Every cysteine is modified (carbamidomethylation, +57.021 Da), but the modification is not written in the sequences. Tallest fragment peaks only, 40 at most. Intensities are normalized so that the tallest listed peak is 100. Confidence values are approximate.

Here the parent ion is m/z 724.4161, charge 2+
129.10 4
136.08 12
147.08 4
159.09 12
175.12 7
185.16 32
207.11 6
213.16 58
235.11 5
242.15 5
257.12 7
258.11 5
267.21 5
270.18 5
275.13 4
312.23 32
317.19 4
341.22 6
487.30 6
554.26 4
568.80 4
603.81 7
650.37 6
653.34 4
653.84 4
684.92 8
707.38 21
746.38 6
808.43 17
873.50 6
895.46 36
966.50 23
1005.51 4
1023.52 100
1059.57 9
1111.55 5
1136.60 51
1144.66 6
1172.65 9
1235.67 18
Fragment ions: 175.12 [y(1)], 317.19 [y(3)], 487.30 [y(5)], 650.37 [y(6)], 707.38 [y(7)], 808.43 [y(8)], 895.46 [y(9)], 966.50 [y(10)], 1023.52 [y(11)], 1136.60 [y(12)], 568.80 [y(12)++], 1235.67 [y(13)], 213.16 [b(2)], 312.23 [b(3)], 1005.51 [y(11)-H2O], 185.16 [a(2)], 242.15 [internal-LGA], 270.18 [internal-VLG], 341.22 [internal-VLGA], 136.08 [Y immonium]
Call: VLVLGASTGYGLAAR
P(correct): 99%
Modified residues: none
Chemical formula: C65H110N18O19
Share of listed intensity explained: 79%
Bonds covered: 11 of 14
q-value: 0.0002
Observed mass: 1446.818 Da

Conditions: The protease here was trypsin. The instrument in this experiment was LTQ Orbitrap Elite; ions were fragmented by HCD.